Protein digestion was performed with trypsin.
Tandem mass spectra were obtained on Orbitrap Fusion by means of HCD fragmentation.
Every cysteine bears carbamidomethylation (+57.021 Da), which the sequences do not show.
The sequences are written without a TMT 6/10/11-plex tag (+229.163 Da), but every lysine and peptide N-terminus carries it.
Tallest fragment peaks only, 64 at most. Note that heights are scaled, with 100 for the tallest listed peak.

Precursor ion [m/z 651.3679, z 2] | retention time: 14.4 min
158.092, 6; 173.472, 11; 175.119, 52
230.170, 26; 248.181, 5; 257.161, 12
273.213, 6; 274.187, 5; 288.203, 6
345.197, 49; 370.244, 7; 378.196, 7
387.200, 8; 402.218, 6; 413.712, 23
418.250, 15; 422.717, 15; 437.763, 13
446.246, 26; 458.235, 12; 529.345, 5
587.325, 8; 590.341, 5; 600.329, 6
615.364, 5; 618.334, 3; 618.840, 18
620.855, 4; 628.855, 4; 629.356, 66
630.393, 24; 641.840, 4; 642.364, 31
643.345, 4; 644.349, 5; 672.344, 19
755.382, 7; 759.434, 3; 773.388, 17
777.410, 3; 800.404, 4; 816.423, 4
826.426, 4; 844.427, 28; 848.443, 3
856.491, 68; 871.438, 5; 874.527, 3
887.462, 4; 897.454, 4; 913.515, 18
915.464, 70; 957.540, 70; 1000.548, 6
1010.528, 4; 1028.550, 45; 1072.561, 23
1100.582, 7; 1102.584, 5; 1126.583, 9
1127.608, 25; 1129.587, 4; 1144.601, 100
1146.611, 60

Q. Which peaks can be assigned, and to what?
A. 175.12: y1 | 274.19: y2 | 529.35: y5 | 630.39: y6 | 759.43: y7 | 856.49: y8 | 957.54: y9 | 345.20: b1 | 446.25: b2 | 672.34: b4 | 773.39: b5 | 844.43: b6 | 915.46: b7 | 1028.55: b8 | 1127.61: b9 | 158.09: y1-17 | 257.16: y2-17 | 370.24: y3-17 | 755.38: b5-18 | 897.45: b7-18 | 1010.53: b8-18 | 418.25: a2 | 644.35: a4 | 887.46: a7 | 1000.55: a8 | 642.36: p-18^2 | 230.17: tag ion

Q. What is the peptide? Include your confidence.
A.
* DTPETAALVR (prob. 99%)

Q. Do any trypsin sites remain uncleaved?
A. It has none.

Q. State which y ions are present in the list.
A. y1, y2, y5, y6, y7, y8 and y9.